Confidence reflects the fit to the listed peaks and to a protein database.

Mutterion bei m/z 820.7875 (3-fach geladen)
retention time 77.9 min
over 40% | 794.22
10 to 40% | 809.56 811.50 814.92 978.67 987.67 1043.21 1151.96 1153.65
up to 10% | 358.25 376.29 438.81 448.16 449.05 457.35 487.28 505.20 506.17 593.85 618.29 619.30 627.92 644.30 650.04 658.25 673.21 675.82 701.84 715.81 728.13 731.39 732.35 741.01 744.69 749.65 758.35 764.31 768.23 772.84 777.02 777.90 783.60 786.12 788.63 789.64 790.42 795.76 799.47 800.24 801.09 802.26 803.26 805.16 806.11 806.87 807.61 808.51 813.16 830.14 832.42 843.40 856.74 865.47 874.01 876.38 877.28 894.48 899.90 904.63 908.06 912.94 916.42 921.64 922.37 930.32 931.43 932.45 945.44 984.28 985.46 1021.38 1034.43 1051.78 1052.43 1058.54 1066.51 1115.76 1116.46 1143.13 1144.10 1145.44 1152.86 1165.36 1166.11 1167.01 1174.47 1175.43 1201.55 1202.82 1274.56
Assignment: [+229.1629]-QEWENNRESLITLIEK[+229.1629]
Posterior probability: 0.99
Mods: a TMT 6/10/11-plex tag on the N-terminus and a TMT 6/10/11-plex tag on K16
Molecular formula: C103[13C]8H180N26[15N]2O34
Calculated monoisotopic mass: 2459.3426 Da
Precursor mass error: -0.8 ppm
Bonds covered: 9 of 15
From protein: Carboxypeptidase D (Cpd, O89001)
Location: 363-378
Protein's organism: Mus musculus
Neutral mass: 2459.341 Da
Residues whose order the peaks leave open: Q1-E2, W3-E4, N5-E8, S9-L10
Peak annotations: 376.29 [y1+]; 505.20 [y2+]; 506.17 [y2+ 13C]; 618.29 [y3+]; 619.30 [y3+ 13C]; 658.25 [b8++]; 731.39 [y4+]; 732.35 [y4+ 13C]; 758.35 [b10++]; 802.26 [b4+]; 803.26 [b4+ 13C]; 830.14 [y12++]; 832.42 [y5+]; 865.47 [b12++]; 945.44 [y6+]; 978.67 [b14++ or y14-H2O++]; 987.67 [y14++]; 1043.21 [b15++ or y15-H2O++]

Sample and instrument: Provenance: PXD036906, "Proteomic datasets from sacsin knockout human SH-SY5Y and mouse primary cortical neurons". The origin of the sample is Mus musculus. enzyme=trypsin. How were the ions fragmented? By CID. Fragment masses are of low resolution, good to about 0.5 m/z.